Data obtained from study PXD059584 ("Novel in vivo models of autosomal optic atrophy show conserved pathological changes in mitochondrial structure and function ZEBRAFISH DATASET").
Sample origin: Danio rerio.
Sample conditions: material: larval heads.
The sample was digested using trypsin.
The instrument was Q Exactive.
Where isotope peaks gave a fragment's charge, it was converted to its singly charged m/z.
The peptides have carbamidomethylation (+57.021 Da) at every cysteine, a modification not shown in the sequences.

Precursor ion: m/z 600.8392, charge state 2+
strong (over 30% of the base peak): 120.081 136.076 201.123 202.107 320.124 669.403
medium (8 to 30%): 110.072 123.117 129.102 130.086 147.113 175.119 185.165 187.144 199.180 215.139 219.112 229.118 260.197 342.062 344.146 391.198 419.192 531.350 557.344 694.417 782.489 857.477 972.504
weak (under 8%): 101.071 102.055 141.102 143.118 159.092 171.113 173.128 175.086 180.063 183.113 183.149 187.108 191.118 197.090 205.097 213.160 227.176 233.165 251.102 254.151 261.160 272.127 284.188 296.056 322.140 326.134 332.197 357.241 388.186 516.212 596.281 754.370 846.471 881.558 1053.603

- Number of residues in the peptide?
  11 amino acid residues.

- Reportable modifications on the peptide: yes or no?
  The answer is no.

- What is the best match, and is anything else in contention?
  * FGDVIPLNGLR	99%

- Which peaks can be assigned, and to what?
  175.12 y1
669.40 y6
782.49 y7
881.56 y8
1053.60 y10
205.10 b2
320.12 b3
419.19 b4
391.20 a4
120.08 F immonium

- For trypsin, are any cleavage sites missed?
  Missed cleavages: none.

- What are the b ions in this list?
  b2, b3 and b4.